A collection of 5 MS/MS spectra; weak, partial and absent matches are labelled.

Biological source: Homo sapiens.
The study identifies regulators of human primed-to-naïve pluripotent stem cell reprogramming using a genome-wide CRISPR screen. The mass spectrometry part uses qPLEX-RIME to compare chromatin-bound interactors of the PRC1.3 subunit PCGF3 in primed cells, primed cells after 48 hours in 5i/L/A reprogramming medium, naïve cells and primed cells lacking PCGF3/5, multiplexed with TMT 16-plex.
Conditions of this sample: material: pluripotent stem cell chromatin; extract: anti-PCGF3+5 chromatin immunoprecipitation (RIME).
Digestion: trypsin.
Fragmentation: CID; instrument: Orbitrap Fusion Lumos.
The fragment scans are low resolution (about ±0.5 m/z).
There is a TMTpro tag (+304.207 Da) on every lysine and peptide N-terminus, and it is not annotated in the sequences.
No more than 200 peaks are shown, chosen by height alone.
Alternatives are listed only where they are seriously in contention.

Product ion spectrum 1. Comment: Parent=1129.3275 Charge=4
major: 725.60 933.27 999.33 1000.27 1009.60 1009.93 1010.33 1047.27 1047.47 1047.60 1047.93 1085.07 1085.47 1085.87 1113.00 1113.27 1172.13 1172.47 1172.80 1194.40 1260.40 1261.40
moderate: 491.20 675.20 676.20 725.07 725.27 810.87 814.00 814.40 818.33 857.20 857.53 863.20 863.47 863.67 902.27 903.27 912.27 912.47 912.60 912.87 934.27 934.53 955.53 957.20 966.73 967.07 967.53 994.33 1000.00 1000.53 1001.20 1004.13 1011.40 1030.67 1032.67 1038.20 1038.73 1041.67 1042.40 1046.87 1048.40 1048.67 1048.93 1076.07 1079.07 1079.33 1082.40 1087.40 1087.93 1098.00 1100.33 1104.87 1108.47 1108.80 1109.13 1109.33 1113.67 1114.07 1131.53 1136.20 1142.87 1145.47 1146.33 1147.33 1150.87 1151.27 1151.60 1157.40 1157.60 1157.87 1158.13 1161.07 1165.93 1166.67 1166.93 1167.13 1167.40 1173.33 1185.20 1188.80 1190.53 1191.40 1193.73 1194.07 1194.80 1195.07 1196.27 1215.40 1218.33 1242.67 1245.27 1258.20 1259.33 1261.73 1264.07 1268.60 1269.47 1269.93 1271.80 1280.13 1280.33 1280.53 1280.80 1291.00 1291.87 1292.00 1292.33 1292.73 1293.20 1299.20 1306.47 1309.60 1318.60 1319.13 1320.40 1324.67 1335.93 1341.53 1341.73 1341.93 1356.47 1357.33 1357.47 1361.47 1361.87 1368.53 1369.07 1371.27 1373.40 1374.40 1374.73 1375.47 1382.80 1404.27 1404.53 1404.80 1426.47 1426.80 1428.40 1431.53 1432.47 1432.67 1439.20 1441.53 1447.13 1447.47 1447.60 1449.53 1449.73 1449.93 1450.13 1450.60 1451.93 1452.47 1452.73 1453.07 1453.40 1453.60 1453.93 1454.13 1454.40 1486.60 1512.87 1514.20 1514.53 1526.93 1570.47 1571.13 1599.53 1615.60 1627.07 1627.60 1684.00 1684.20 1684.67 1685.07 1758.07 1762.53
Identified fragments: 675.20 y5, 902.27 y7 +NL, 999.33 y8 +P, 1146.33 y9 +M[+15.9949], 1260.40 y10 +N, 1373.40 y11 +L, 1486.60 y12 +I, 1615.60 y13 +E, 1194.40 y24+++, 491.20 b2 +AD, 818.33 b5 +AQQ, 933.27 b6 +N[+0.9840], 1151.60 b12++, 1514.20 b18++, 1009.93 b18+++, 1047.60 b19+++ +I, 1085.47 b20+++ +L, 1172.47 b22+++ +NM[+15.9949], 1356.47 y11-NH3, 676.20 y5 iso1, 934.27 b6 iso1, 1147.33 y9 iso1, 1261.40 y10 iso1, 1357.33 y11-NH3 iso1, 1374.40 y11 iso1
Leading candidate: ADAQQN[+0.9840]KFNKDQQSAFYEILNM[+15.9949]PNLNEEQR as its M+1 isotope
Est. probability: 0.70
Competing matches: ADAQQNKFN[+0.9840]KDQQSAFYEILNM[+15.9949]PNLNEEQR as its M+1 isotope [0.15]; anything else [0.15]

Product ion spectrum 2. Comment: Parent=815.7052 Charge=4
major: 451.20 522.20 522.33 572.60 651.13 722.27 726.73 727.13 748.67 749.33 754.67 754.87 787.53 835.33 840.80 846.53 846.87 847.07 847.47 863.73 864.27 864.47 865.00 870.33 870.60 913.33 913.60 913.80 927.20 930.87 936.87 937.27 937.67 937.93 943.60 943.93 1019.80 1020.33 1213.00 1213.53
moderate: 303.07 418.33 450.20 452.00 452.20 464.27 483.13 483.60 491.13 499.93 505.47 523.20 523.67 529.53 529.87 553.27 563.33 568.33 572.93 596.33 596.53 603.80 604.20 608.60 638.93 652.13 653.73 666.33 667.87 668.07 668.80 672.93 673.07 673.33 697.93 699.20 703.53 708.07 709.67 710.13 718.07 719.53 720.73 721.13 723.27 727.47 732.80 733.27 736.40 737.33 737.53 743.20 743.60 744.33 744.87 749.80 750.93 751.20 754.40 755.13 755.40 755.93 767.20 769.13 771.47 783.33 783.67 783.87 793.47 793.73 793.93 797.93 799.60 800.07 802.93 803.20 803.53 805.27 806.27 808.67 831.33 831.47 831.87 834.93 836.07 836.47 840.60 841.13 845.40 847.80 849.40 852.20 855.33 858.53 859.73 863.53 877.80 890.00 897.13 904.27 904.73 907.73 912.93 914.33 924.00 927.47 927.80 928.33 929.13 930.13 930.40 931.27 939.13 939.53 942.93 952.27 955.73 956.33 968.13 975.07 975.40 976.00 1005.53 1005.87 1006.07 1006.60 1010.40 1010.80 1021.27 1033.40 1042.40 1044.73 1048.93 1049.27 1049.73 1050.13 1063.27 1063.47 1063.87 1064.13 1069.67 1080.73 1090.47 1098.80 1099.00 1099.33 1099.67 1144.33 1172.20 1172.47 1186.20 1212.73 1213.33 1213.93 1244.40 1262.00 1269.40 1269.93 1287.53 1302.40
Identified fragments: 451.20 y1 +K, 522.33 y2 +A, 651.13 y3 +E, 722.27 y4 +A, 835.33 y5 +L, 952.27 b6, 749.33 b8++ +LK, 864.47 b10++ +DD, 912.93 b11++ +P, 956.33 b12++ +S, 1020.33 b13++ +Q, 1213.00 b17++, 523.20 y2 iso1, 652.13 y3 iso1, 723.27 y4 iso1
Leading candidate: N[+0.9840]GFIQSLKDDPSQSANLLAEAK
Est. probability: 0.60
Competing matches: NGFIQSLKDDPSQSAN[+0.9840]LLAEAK [0.20]; NGFIQSLKDDPSQ[+0.9840]SANLLAEAK [0.10]; NGFIQ[+0.9840]SLKDDPSQSANLLAEAK [0.05]
Same sequence; the site is what is uncertain.

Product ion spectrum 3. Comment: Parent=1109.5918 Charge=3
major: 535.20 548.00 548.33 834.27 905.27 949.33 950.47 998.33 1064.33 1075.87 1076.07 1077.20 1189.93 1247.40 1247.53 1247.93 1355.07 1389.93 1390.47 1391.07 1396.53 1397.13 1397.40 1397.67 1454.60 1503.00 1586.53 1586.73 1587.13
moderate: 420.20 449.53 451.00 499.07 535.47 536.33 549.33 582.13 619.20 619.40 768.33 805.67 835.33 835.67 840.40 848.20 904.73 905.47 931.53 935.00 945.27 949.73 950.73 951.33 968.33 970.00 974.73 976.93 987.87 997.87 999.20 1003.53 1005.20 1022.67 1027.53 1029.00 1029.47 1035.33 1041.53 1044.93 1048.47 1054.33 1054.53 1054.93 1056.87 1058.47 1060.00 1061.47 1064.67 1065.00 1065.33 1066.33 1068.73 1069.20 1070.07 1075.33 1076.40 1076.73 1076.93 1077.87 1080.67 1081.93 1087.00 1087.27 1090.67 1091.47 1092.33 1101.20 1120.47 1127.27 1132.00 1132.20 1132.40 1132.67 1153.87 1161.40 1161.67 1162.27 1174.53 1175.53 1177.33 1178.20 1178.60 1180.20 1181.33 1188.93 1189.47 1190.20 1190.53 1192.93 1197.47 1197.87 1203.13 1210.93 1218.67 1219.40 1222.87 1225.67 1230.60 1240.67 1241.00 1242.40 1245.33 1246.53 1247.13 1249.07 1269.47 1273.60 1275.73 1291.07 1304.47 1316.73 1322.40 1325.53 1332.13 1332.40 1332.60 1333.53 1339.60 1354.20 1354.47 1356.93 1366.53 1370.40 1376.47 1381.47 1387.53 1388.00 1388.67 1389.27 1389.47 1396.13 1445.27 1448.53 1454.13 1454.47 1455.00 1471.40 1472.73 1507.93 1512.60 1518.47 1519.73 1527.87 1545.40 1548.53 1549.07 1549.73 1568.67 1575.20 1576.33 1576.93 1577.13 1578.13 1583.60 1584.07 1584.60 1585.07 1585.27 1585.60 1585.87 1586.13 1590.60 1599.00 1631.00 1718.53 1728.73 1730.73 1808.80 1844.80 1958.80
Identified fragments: 451.00 y1 +K, 548.33 y2 +P, 619.20 y3 +A, 834.27 y5 +SQ, 949.33 y6 +D, 1064.33 y7 +N[+0.9840], 1177.33 y8 +L, 905.47 y11++ +AQ[+0.9840]K, 998.33 y13++ +GE, 1054.93 y14++ +L, 1161.67 y16++ +NV, 1240.67 y18++ +SA, 1396.53 y21++ +PSQ, 1454.60 y22++ +D, 420.20 b1 +D, 535.20 b2 +D, 1005.20 b7, 1388.67 b11, 1075.87 b15++, 1132.00 b16++ +L, 1189.93 b17++ +N[+0.9840], 1247.13 b18++ +D, 1354.47 b20++ +SQ, 1390.47 b21++ +A, 970.00 y12++ or y22+++, 549.33 y2 iso1, 835.33 y5 iso1, 1178.20 y8 iso1
Leading candidate: DDPSQSANVLGEAQ[+0.9840]KLN[+0.9840]DSQAPK
Est. probability: 0.30
Competing matches: DDPSQSANVLGEAQKLN[+0.9840]DSQ[+0.9840]APK [0.25]; DDPSQSAN[+0.9840]VLGEAQKLN[+0.9840]DSQAPK [0.10]; DDPSQ[+0.9840]SANVLGEAQKLN[+0.9840]DSQAPK [0.10]; anything else [0.25]
Same sequence; the site is what is uncertain.

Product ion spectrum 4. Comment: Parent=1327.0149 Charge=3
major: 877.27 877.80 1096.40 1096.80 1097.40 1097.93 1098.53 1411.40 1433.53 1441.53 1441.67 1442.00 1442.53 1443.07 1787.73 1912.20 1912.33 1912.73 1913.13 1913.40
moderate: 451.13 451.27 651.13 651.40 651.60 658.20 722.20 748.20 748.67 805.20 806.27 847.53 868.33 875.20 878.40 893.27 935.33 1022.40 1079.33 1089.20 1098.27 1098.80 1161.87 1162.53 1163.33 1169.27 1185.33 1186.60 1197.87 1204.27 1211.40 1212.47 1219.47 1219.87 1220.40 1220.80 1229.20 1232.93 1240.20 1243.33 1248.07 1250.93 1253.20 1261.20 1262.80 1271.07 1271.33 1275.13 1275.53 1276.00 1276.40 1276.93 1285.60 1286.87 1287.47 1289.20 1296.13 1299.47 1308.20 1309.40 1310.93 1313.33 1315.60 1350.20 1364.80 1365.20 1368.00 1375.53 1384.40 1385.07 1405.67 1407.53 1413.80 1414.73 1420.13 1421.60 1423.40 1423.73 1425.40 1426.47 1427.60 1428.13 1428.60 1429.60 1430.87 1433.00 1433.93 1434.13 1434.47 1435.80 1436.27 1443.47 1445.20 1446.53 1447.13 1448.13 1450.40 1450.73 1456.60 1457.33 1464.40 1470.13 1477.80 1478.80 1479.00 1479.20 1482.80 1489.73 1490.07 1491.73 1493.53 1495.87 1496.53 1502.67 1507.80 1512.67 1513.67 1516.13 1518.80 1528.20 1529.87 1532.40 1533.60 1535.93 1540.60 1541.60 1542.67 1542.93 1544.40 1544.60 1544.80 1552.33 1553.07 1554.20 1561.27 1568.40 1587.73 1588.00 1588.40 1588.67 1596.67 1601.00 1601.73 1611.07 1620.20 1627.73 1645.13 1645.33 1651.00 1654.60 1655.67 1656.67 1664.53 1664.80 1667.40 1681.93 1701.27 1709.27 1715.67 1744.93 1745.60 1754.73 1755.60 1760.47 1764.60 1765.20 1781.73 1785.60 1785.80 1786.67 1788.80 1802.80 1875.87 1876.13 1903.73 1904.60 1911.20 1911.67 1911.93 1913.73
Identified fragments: nothing assigned
Leading candidate: no peptide assigned

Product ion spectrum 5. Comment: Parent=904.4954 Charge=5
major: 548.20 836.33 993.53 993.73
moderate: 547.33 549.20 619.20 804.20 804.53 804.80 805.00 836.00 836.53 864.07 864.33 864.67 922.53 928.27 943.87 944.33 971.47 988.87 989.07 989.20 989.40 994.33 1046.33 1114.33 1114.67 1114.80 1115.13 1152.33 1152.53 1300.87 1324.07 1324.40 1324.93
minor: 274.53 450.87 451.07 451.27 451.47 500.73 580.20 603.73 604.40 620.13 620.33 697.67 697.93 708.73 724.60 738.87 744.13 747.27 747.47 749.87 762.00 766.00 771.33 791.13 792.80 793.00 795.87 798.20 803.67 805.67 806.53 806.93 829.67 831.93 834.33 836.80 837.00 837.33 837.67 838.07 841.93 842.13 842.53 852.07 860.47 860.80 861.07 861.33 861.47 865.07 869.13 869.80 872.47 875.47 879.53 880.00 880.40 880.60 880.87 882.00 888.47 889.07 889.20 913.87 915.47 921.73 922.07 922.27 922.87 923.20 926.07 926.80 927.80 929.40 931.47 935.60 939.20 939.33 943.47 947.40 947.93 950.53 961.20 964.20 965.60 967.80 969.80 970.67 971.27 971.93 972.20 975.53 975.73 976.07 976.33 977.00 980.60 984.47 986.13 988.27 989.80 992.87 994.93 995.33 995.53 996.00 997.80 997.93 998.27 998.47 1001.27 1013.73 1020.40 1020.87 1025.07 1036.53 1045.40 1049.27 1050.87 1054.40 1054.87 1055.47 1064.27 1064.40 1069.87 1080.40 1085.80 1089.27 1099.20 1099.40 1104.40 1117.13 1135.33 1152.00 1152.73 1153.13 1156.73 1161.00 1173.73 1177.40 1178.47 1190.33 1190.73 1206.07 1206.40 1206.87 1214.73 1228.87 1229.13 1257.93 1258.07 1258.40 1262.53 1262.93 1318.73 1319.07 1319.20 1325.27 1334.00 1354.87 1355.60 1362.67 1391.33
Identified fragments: 451.27 y1 +K, 548.20 y2 +P, 747.47 y4 +QA, 1324.40 b29+++, 864.33 b10++ or y19-NH3+++, 549.20 y2 iso1
Leading candidate: N[+0.9840]GFIQSLKDDPSQSANVLGEAQ[+0.9840]KLNDSQAPK
Est. probability: 0.25
Competing matches: N[+0.9840]GFIQSLKDDPSQSAN[+0.9840]VLGEAQKLNDSQAPK [0.10]; N[+0.9840]GFIQSLKDDPSQSANVLGEAQKLN[+0.9840]DSQAPK [0.10]; N[+0.9840]GFIQ[+0.9840]SLKDDPSQSANVLGEAQKLNDSQAPK [0.10]; anything else [0.45]
Same sequence; the site is what is uncertain.